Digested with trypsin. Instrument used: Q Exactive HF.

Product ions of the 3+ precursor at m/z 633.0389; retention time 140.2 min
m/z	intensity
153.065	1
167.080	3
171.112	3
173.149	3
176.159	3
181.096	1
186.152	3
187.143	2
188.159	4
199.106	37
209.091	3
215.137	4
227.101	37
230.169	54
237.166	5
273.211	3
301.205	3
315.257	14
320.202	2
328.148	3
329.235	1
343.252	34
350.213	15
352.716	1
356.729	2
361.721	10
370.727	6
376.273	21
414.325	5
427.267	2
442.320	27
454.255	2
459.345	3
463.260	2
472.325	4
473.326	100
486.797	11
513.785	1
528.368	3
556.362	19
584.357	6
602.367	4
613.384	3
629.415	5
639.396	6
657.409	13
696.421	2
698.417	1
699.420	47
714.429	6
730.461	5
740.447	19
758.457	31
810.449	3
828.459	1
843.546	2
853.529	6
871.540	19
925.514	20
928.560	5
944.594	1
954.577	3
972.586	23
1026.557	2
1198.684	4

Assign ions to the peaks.
376.273 [y1] | 473.326 [y2] | 237.166 [y2^2] | 602.367 [y3] | 699.420 [y4] | 350.213 [y4^2] | 828.459 [y5] | 925.514 [y6] | 463.260 [y6^2] | 1026.557 [y7] | 513.785 [y7^2] | 343.252 [b1] | 442.320 [b2] | 556.362 [b3] | 657.409 [b4] | 758.457 [b5] | 871.540 [b6] | 972.586 [b7] | 1198.684 [b9] | 584.357 [y3-H2O] | 810.449 [y5-H2O] | 454.255 [y6-H2O^2] | 639.396 [b4-H2O] | 740.447 [b5-H2O] | 853.529 [b6-H2O] | 954.577 [b7-H2O] | 315.257 [a1] | 414.325 [a2] | 528.368 [a3] | 629.415 [a4] | 730.461 [a5] | 843.546 [a6] | 944.594 [a7] | 171.112 [TP-CO internal] | 181.096 [TP-H2O internal] | 187.143 [TI-CO internal] | 199.106 [TP internal] | 209.091 [PE-H2O internal] | 215.137 [TI internal] | 227.101 [PE internal] | 328.148 [TPE internal] | 230.169 [cleaved tag]

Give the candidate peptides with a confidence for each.
(tmt)-LVNTTITPEPEPK(tmt)
Est. probability: 0.99

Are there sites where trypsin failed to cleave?
There are none.

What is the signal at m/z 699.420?
m/z 699.420, ion y4, the last 4 residues (PEPK), charge 1+.